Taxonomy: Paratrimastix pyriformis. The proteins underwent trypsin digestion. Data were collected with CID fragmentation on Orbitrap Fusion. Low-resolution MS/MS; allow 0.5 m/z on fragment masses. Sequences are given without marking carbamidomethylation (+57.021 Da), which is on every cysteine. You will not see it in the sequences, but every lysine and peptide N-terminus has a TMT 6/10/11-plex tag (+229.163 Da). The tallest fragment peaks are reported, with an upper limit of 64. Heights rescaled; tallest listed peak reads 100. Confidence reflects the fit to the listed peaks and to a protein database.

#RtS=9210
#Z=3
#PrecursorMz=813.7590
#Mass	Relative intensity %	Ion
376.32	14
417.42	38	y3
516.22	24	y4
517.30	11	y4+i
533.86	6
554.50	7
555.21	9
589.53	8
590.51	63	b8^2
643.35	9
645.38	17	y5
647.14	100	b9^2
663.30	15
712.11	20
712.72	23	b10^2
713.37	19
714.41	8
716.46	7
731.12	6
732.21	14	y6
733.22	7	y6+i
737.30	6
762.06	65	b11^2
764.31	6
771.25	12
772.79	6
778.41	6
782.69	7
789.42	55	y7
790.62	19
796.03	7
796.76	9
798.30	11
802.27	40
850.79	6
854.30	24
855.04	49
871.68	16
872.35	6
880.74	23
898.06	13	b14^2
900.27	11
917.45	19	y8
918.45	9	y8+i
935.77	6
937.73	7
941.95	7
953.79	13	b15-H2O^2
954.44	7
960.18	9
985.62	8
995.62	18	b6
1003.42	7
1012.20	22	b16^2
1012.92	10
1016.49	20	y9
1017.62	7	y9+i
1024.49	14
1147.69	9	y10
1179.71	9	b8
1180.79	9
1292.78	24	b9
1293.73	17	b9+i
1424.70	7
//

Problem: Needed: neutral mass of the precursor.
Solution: Applying (m/z − 1.00728) × 3 yields 2438.255 Da.

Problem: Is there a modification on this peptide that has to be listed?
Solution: Nope.

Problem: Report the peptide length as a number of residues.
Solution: Its length is 19 residues.

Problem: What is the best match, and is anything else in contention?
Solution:
1) LYCSEILAIMVQGSEVNQR: 99%

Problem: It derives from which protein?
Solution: ARM repeat superfamily protein (PAPYR_868, A0ABQ8UY07), residues 288 to 306.

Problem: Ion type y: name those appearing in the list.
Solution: y3, y4, y5, y6, y7, y8, y9 and y10.